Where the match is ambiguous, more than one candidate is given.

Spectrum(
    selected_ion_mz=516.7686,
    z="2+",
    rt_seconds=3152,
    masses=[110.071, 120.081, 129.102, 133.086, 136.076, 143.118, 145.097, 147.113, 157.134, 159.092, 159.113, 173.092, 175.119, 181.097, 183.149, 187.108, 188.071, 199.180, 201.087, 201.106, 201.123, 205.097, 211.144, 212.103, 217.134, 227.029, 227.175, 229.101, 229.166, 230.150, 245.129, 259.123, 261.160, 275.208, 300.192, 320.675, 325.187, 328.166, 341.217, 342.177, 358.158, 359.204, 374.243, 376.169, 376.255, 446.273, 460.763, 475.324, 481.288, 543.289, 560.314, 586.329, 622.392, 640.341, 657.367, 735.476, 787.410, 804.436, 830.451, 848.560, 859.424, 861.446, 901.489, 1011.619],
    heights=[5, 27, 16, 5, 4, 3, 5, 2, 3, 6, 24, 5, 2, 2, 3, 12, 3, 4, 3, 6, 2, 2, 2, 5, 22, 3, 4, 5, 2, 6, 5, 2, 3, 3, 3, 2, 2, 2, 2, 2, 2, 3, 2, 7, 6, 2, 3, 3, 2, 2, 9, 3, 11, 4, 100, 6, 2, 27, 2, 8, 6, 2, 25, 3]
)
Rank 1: MPFPNIRSA
Posterior probability: 99%
Other contenders: none found
Modifications: none; Error: +0.4 ppm; Backbone bonds with an ion: 5 of 8; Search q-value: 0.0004; Observed mass: 1031.523 Da; Order not shown by the fragments: I6-A9
Peak annotations: [(657.367, "y6"), (804.436, "y7"), (120.081, "imm F"), (901.489, "y8"), (217.134, "int(PF-CO)"), (560.314, "y5"), (376.169, "b3"), (201.106, "a2"), (212.103, "int(PN)"), (245.129, "int(PF)"), (229.101, "b2"), (640.341, "y6-NH3"), (481.288, "int(PNIR)"), (787.410, "y7-NH3"), (325.187, "int(PNI)"), (320.675, "y6-NH3++"), (358.158, "b3-H2O"), (446.273, "y4"), (543.289, "y5-NH3")]

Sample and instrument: Organism: Homo sapiens. Proteogenomic study of the MHC class I immunopeptidome of primary non-small cell lung cancer tumors, using sample-specific RNA-seq databases to identify MHC I-associated peptides and classify them as mutated or unmutated tumor antigens. All runs are tumor samples from individual patients, some injected twice, with no treatment or control groups. Sample conditions: material: lung tumor tissue; clinical group: non-small cell lung carcinoma; extract: MHC class I immunoprecipitation (W6/32), eluted peptides. Undigested sample; no protease applied. Acquisition was done on orbitrap.